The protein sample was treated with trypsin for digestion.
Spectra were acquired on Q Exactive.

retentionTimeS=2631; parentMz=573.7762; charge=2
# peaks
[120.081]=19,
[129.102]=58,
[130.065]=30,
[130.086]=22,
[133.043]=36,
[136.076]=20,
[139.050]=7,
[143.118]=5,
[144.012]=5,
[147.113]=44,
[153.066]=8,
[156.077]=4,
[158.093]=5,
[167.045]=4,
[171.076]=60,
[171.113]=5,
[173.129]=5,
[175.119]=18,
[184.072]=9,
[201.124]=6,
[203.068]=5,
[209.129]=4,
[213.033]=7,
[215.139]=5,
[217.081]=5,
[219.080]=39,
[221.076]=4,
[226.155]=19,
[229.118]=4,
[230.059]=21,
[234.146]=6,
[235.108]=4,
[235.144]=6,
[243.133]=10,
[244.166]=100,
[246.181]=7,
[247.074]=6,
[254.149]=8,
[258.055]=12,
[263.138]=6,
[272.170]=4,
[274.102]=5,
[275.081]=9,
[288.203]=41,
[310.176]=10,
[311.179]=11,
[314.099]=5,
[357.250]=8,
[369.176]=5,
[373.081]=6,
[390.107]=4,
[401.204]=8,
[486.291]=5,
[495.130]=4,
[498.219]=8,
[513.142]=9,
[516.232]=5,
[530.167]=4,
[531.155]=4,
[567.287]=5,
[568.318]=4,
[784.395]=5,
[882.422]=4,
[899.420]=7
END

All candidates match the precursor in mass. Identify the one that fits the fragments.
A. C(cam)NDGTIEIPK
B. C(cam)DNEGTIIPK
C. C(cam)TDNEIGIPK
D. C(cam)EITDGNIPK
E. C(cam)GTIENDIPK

A (C(cam)NDGTIEIPK).

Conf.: very high
What each peak is: 129.102: y1-H2O; 130.086: y1-NH3; 133.043: a1; 147.113: y1; 226.155: y2-H2O; 244.166: y2; 258.055: b2-NH3; 274.102: internal DGT; 275.081: b2; 357.250: y3; 373.081: b3-NH3; 390.107: b3; 401.204: internal GTIE; 486.291: y4; 530.167: b5-H2O; 531.155: b5-NH3